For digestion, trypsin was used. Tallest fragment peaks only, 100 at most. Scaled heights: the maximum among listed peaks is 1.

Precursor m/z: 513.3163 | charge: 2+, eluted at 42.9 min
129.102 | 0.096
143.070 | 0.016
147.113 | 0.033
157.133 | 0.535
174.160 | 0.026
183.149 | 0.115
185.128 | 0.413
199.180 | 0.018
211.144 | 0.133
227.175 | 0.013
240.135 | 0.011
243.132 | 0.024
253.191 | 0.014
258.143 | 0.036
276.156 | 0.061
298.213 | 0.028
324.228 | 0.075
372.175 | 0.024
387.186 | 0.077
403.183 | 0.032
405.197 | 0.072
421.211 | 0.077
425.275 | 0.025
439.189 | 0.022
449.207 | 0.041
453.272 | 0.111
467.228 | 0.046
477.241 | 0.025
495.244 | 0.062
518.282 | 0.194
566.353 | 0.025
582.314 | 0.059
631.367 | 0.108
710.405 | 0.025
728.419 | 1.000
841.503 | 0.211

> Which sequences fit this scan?
AILPIIEEK
Assignment confidence: firm

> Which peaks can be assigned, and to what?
{"728.419": "y6", "157.133": "a2", "185.128": "b2", "841.503": "y7", "518.282": "y4", "211.144": "LP internal", "183.149": "LP-CO internal", "453.272": "PIIE internal", "631.367": "y5", "129.102": "y1-H2O", "387.186": "y3-H2O", "324.228": "ILP internal", "405.197": "y3", "276.156": "y2", "582.314": "PIIEE internal", "258.143": "y2-H2O", "147.113": "y1", "298.213": "b3", "710.405": "y6-H2O", "372.175": "IEE internal", "243.132": "IE internal", "199.180": "IL-CO internal", "227.175": "IL internal"}

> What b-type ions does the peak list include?
b2 and b3.

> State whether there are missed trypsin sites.
None were missed.

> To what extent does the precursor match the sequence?
The calculated value is m/z 513.3157, and the resulting error is +1.2 ppm.

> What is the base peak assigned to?
The ion observed at m/z 728.419 is y6. It represents the last 6 residues (PIIEEK), charge 1+.